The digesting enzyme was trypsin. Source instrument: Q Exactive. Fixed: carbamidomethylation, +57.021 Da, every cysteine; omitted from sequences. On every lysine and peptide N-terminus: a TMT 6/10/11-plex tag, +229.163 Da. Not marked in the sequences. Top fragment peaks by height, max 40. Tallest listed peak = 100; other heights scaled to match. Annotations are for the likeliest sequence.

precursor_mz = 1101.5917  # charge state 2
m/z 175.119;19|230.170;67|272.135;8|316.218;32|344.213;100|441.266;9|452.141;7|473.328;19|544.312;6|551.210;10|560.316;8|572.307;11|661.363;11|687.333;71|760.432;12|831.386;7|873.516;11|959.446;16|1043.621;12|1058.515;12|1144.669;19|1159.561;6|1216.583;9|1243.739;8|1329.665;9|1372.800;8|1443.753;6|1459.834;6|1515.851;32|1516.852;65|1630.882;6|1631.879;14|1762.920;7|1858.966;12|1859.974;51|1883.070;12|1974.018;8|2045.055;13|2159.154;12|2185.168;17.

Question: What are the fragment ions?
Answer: 344.213 b1 | 687.333 b4 | 230.170 intact tag | 1515.851 y15 | 316.218 a1 | 175.119 y1 | 1144.669 y11 | 959.446 b7 | 1058.515 b8 | 1043.621 y10 | 760.432 y7 | 1858.966 y18 | 873.516 y8 | 661.363 y6 | 572.307 b3 | 441.266 b2 | 1216.583 b10 | 1329.665 b11 | 1243.739 y12 | 272.135 y2-NH3 | 560.316 y5 | 831.386 b6 | 544.312 a3 | 1159.561 b9 | 1630.882 y16

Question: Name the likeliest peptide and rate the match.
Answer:
* NPMDGSQVTGIIVTGTINR 0.99

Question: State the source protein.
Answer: YceI-like domain-containing protein (NCTC7972_01944, A0A0D1H444), residues 119 to 137; number of other genes with the same peptide: 4.